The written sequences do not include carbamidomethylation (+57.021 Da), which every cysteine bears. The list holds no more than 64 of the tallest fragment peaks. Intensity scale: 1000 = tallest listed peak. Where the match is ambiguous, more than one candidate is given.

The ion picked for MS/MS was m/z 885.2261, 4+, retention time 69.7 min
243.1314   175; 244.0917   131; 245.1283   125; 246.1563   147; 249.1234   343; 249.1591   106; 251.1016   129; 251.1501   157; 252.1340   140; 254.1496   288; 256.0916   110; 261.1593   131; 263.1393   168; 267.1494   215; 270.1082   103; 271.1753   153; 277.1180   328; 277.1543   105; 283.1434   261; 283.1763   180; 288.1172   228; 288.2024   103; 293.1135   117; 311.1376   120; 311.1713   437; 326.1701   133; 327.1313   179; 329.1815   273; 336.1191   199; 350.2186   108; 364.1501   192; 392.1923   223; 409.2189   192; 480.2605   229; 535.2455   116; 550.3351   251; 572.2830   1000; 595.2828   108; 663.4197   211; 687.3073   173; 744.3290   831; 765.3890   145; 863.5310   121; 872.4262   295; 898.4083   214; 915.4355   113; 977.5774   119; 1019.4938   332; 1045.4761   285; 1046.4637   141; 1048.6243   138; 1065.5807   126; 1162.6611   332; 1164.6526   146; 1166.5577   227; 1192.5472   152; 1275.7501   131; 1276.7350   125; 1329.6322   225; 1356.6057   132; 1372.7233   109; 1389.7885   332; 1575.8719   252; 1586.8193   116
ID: LSAEYVLLYRN[+0.9840]GIYAPHWNINANSLLYVIR isolated at M+1
Chance of being right: 60%
Runners-up: LSAEYVLLYRNGIYAPHWNINANSLLYVIR isolated at M+2 (prob. 30%)
Precursor neutral mass: 3536.875 Da (M+1 peak)
Fragment annotation, assuming the first: 1162.6611 is y10 | 1389.7885 is y12 | 254.1496 is b3-H2O | 1575.8719 is y13 | 550.3351 is y4 | 663.4197 is y5 | 271.1753 is y2-NH3 | 1048.6243 is y9 | 1275.7501 is y11 | 863.5310 is y7 | 977.5774 is y8 | 1372.7233 is y23-NH3 2+ | 288.2024 is y2

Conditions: The proteins were cleaved with trypsin. Fragmentation by HCD.